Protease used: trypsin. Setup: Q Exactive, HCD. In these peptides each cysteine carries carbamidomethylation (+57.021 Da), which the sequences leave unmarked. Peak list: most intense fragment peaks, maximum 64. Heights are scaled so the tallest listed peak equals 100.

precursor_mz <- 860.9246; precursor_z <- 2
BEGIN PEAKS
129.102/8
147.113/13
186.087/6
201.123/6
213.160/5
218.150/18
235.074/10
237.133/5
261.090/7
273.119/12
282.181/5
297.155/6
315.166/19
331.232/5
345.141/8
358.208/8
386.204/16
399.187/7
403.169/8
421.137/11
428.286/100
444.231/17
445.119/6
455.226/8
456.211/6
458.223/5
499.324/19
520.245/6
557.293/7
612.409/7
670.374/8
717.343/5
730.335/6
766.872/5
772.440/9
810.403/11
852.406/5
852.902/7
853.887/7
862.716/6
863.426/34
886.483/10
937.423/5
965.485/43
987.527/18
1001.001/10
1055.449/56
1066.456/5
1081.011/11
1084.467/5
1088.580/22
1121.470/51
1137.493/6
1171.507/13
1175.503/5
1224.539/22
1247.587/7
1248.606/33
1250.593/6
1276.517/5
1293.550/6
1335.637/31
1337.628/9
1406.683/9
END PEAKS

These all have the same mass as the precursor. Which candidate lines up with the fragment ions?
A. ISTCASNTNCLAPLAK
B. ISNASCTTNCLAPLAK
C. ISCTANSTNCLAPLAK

B fits best. Totals of matched b and y ions: 11 for A, 17 for B and 11 for C.

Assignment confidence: 99%
Peak identities: 147.113 = y1, 218.150 = y2, 331.232 = y3, 428.286 = y4, 499.324 = y5, 612.409 = y6, 772.440 = y7, 886.483 = y8, 987.527 = y9, 1088.580 = y10, 1248.606 = y11, 1335.637 = y12, 1406.683 = y13, 201.123 = b2, 315.166 = b3, 386.204 = b4, 1293.550 = b12, 129.102 = y1-H2O, 297.155 = b3-H2O, 455.226 = b5-H2O, 456.211 = b5-NH3, 1276.517 = b12-NH3, 358.208 = a4, 852.406 = precursor-NH3++, 186.087 = internal-NA, 273.119 = internal-SNA, 282.181 = internal-LAP, 852.902 = precursor-NH3++ isotope